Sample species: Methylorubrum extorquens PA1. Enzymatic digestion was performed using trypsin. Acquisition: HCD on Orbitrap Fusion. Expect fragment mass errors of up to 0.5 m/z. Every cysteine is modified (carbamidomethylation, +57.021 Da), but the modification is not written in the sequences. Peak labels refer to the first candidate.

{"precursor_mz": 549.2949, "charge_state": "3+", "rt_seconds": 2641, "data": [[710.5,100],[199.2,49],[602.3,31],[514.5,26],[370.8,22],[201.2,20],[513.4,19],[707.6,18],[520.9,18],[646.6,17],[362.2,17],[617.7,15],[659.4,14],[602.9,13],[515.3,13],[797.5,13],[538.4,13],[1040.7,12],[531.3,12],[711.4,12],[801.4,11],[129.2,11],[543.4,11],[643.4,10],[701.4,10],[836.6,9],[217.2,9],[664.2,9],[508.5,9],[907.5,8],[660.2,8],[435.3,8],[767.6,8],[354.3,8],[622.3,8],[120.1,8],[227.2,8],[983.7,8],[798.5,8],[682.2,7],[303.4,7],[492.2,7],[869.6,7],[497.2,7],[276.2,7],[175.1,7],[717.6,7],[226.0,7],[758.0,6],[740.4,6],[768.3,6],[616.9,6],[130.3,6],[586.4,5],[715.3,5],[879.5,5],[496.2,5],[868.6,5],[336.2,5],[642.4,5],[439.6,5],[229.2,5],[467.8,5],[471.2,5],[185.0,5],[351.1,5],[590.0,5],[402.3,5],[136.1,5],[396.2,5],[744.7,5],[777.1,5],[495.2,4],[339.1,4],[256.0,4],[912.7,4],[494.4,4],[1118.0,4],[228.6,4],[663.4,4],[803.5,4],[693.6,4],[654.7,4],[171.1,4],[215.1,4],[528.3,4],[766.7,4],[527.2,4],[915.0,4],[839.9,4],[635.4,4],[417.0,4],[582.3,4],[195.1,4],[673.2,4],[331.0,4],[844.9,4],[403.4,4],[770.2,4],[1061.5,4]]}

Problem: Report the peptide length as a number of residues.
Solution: 14 residues long.

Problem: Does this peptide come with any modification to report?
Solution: No, none.

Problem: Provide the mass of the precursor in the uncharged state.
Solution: In daltons, 1644.863, from (m/z − 1.00728) × 3.

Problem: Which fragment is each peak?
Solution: 303.4 y2 +RK | 513.4 y4 +PL | 707.6 y6 +GH | 836.6 y7 +E | 983.7 y8 +F | 1040.7 y9 +G | 520.9 y9^2+ | 602.3 y10^2+ +Y | 710.5 y12^2+ +TD | 227.2 b2 +LL | 663.4 b6 | 129.2 y1-H2O | 701.4 y12-H2O^2+ | 199.2 a2 | 543.4 prec-H2O^3+ | 120.1 immonium F | 136.1 immonium Y

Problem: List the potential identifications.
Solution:
1. LLTDYGFEGHPLRK, probability 99%

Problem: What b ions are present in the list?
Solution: b2 and b6.

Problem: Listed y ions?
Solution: y2, y4, y6, y7, y8, y9, y10 and y12.

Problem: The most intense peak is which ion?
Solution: The peak at m/z 710.5 is assigned to y12^2+, which represents the last 12 residues (TDYGFEGHPLRK), charge 2+.